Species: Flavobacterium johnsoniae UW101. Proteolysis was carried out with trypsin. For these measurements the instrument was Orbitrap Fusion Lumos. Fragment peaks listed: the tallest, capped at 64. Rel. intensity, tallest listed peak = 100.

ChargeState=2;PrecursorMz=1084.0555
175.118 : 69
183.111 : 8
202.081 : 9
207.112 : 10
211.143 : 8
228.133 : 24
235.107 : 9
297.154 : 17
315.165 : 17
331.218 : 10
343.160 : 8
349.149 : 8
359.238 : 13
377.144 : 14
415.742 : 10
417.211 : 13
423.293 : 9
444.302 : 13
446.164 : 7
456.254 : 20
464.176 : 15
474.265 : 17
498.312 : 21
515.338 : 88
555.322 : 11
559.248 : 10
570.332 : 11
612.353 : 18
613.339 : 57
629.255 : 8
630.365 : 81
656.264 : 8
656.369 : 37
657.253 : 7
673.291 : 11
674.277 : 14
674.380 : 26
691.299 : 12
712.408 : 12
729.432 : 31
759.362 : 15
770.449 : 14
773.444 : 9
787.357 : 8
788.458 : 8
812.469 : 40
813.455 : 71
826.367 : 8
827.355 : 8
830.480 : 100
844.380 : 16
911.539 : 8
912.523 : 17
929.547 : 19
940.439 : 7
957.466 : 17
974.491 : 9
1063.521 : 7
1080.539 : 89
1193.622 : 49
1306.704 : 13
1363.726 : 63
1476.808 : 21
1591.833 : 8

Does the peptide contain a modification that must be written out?
Yes, trioxidation on C11.

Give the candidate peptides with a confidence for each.
#1 LNSFNDLGLLC[Trioxidation]VTVDALRR: high, 90%

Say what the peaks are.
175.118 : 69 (y1)
183.111 : 8 (unassigned)
202.081 : 9 (internal NS)
207.112 : 10 (internal SF-28)
211.143 : 8 (unassigned)
228.133 : 24 (b2)
235.107 : 9 (internal SF)
297.154 : 17 (b3-18)
315.165 : 17 (b3)
331.218 : 10 (y2)
343.160 : 8 (internal NDL)
349.149 : 8 (internal NSF)
359.238 : 13 (unassigned)
377.144 : 14 (internal FND)
415.742 : 10 (unassigned)
417.211 : 13 (unassigned)
423.293 : 9 (unassigned)
444.302 : 13 (y3)
446.164 : 7 (unassigned)
456.254 : 20 (internal DALR)
464.176 : 15 (internal SFND)
474.265 : 17 (unassigned)
498.312 : 21 (y4-17)
515.338 : 88 (y4)
555.322 : 11 (unassigned)
559.248 : 10 (b5-17)
570.332 : 11 (unassigned)
612.353 : 18 (y5-18)
613.339 : 57 (y5-17)
629.255 : 8 (unassigned)
630.365 : 81 (y5)
656.264 : 8 (unassigned)
656.369 : 37 (unassigned)
657.253 : 7 (unassigned)
673.291 : 11 (b6-18)
674.277 : 14 (b6-17)
674.380 : 26 (unassigned)
691.299 : 12 (b6)
712.408 : 12 (y6-17)
729.432 : 31 (y6)
759.362 : 15 (unassigned)
770.449 : 14 (unassigned)
773.444 : 9 (unassigned)
787.357 : 8 (b7-17)
788.458 : 8 (unassigned)
812.469 : 40 (y7-18)
813.455 : 71 (y7-17)
826.367 : 8 (unassigned)
827.355 : 8 (unassigned)
830.480 : 100 (y7)
844.380 : 16 (b8-17)
911.539 : 8 (y8-18)
912.523 : 17 (y8-17)
929.547 : 19 (y8)
940.439 : 7 (unassigned)
957.466 : 17 (b9-17)
974.491 : 9 (b9)
1063.521 : 7 (y9-17)
1080.539 : 89 (y9)
1193.622 : 49 (y10)
1306.704 : 13 (y11)
1363.726 : 63 (y12)
1476.808 : 21 (y13)
1591.833 : 8 (y14)